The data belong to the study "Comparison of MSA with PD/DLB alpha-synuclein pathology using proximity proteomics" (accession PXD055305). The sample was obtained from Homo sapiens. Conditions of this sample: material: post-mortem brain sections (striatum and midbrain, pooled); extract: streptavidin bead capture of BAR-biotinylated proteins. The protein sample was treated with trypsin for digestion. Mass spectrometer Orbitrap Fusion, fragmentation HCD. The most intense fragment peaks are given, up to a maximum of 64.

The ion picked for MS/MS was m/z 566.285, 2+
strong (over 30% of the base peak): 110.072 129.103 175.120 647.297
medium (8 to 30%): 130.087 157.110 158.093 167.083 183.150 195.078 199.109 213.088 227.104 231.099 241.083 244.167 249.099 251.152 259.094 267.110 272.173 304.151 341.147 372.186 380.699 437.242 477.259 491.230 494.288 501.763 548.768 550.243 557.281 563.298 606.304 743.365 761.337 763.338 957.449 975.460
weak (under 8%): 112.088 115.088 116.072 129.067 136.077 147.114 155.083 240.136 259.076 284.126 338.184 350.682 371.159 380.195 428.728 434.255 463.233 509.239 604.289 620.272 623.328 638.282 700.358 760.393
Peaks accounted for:
  175.120 y1 +R
  494.288 y3 +YR
  623.328 y4 +E
  760.393 y5 +H
  380.699 y5 2+
  437.242 y6 2+ +I
  501.763 y7 2+ +E
  259.094 b2 +EE
  509.239 b4 +IH
  638.282 b5 +E
  957.449 b7 +YR
  157.110 y1-H2O
  158.093 y1-NH3
  477.259 y3-NH3
  606.304 y4-NH3
  743.365 y5-NH3
  372.186 y5-NH3 2+
  428.728 y6-NH3 2+
  241.083 b2-H2O
  491.230 b4-H2O
  620.272 b5-H2O
  231.099 a2
  557.281 precursor-H2O 2+
  249.099 internal HE-H2O
  251.152 internal IH
  267.110 internal HE
  380.195 internal EIH
  110.072 immonium H
  112.088 immonium R-NH3
  136.077 immonium Y
Proposed peptide: EEIHEYRR (confident)
Molecular formula: C48H74N16O16
Calculated monoisotopic mass: 1130.5469 Da
Matched intensity: 54%
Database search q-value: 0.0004
Protein match: Alpha-internexin (INA, Q16352)
Species: Homo sapiens
Measured neutral mass: 1130.555 Da
Residues the ladder does not order: Y6-R7